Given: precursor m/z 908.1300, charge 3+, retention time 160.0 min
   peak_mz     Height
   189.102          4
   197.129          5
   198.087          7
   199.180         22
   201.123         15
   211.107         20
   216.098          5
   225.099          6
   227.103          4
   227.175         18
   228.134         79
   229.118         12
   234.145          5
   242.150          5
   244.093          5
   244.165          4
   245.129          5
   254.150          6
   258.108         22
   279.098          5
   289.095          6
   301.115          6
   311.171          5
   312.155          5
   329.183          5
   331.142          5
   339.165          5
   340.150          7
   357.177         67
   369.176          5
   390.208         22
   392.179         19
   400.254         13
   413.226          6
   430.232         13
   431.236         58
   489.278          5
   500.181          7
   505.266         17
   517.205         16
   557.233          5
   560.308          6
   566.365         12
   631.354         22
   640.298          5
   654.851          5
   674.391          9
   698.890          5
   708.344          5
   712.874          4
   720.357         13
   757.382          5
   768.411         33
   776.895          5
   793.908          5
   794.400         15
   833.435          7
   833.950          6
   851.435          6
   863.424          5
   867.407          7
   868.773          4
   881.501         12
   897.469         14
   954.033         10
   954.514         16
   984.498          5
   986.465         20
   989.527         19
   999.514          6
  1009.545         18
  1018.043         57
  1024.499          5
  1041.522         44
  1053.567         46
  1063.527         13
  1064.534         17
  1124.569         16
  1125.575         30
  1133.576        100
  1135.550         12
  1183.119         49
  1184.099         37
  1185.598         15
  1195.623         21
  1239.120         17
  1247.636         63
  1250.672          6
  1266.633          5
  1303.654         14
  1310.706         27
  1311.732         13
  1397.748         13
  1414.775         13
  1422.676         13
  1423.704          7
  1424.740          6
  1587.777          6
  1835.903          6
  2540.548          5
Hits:
- VQEVC[+57.0215]AGALQLLGYRPVYSADQQR picked at isotope +1: 90%
Molecular formula: C118H189N35O37S
Calculated mass: 2720.3704 Da
Share of listed intensity explained: 56%
Protein match: Carbohydrate sulfotransferase 5 (CHST5, Q9GZS9)
Residues: 367-390
Organism: Homo sapiens
Measured neutral mass: 2721.368 Da (M+1 peak)
Matched peaks:
197.129,internal-PV
199.180,internal-LL-CO
201.123,internal-EV-CO
211.107,b2-NH3
216.098,internal-DQ-CO
227.175,internal-LL
228.134,b2
229.118,internal-EV
242.150,internal-LQ
244.093,internal-DQ
258.108,internal-QE
289.095,internal-C[+57.0215]AG
329.183,a3
331.142,internal-VC[+57.0215]A
339.165,b3-H2O
340.150,b3-NH3
357.177,b3
413.226,y3-H2O
431.236,y3
517.205,internal-QEVC[+57.0215]
720.357,y12 2+
776.895,y13 2+
833.435,y14 2+
867.407,y7
897.469,y15 2+
989.527,y17 2+
1009.545,b18 2+
1018.043,y18 2+
1053.567,y19 2+
1063.527,y9
1064.534,y9 13C
1124.569,y20-H2O 2+
1133.576,y20 2+
1183.119,y21 2+
1239.120,y22-NH3 2+
1247.636,y22 2+
1422.676,y12-NH3

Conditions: Source species: Homo sapiens. Sample conditions: material: colon mucosa biopsy (sigmoid); clinical group: healthy control; method: nanoLC C18, Q Exactive Plus, positive DDA, label-free. enzyme=trypsin. MS/MS fragmentation: HCD.